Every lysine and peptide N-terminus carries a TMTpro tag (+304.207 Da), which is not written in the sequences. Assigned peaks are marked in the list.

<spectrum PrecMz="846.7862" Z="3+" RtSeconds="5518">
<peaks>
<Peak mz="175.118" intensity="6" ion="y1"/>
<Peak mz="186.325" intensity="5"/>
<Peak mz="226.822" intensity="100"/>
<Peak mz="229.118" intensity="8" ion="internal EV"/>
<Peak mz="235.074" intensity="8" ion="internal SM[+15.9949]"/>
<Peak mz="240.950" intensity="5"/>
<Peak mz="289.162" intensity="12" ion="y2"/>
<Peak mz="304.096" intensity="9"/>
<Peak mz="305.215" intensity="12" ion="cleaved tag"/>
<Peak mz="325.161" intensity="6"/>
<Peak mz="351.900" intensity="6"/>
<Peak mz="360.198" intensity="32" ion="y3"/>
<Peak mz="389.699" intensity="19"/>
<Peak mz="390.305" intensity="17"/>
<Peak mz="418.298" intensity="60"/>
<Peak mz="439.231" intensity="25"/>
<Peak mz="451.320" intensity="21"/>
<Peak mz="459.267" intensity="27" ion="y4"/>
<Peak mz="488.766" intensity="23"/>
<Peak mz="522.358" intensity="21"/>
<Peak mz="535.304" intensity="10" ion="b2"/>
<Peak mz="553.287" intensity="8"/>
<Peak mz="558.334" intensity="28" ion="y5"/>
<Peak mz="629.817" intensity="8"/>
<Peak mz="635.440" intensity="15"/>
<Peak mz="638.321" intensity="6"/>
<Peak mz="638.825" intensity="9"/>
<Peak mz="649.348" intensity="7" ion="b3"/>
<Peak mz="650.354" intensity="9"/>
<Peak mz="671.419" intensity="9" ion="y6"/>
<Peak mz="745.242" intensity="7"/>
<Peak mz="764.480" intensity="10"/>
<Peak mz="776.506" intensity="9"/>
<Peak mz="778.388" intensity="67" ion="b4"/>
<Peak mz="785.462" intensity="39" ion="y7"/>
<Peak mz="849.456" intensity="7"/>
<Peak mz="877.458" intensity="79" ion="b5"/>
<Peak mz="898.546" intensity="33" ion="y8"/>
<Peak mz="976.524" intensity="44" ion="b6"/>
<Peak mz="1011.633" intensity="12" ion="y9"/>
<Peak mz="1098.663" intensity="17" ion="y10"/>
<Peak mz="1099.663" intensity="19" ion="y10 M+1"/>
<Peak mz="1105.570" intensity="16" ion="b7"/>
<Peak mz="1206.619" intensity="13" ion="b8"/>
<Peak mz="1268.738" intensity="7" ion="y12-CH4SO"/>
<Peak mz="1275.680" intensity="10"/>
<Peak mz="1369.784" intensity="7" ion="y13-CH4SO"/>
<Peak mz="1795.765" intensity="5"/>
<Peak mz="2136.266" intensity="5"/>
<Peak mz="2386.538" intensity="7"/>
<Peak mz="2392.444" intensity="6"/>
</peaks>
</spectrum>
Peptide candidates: {"TENEVVETSM[+15.9949]SLLNLVVANR": 0.99}
Mods: oxidation on M10
Calculated mass: 2537.3332 Da
Explained intensity: 54%
Bond coverage: 17 of 19
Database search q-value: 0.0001
Observed mass: 2537.337 Da

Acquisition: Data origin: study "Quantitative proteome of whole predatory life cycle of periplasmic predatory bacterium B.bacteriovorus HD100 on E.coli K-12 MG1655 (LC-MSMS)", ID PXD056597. Source species: Bdellovibrio bacteriovorus HD100. Experimental condition: strain: HD100 and K-12 MG1655; material: cell pellet; genotype: wild type; medium: Ca/HEPES buffer. Digest: trypsin. Data acquired on Orbitrap Fusion Lumos.